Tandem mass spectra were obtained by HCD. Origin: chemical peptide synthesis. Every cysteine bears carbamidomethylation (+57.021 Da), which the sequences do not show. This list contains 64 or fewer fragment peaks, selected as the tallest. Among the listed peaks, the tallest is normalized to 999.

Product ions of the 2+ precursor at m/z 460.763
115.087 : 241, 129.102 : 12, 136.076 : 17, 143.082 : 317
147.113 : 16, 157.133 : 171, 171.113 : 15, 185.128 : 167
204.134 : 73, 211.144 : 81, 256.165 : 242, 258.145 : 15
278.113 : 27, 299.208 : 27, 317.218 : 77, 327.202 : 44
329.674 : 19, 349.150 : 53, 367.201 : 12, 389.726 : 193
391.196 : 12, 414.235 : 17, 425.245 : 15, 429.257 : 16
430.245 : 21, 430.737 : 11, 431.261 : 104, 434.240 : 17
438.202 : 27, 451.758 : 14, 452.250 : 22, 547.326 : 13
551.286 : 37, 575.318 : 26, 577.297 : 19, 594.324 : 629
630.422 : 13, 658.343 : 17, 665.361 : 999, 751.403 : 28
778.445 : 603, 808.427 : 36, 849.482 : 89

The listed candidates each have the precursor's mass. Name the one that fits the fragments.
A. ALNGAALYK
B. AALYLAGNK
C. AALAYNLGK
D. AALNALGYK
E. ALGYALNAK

C

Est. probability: 99%
Annotated peaks:
mz,ion
115.087,a2+
129.102,y1-H2O+
136.076,Y immonium
143.082,b2+
147.113,y1+
157.133,internal-AL-CO
171.113,internal-LG
185.128,internal-AL
204.134,y2+
256.165,b3+
278.113,internal-YN
299.208,y3-H2O+
317.218,y3+
327.202,b4+
349.150,internal-AYN
389.726,y7++
391.196,internal-YNL
414.235,y4-NH3+
425.245,y8++
431.261,y4+
451.758,precursor-H2O++
452.250,precursor-NH3++
577.297,y5-NH3+
594.324,y5+
665.361,y6+
778.445,y7+
849.482,y8+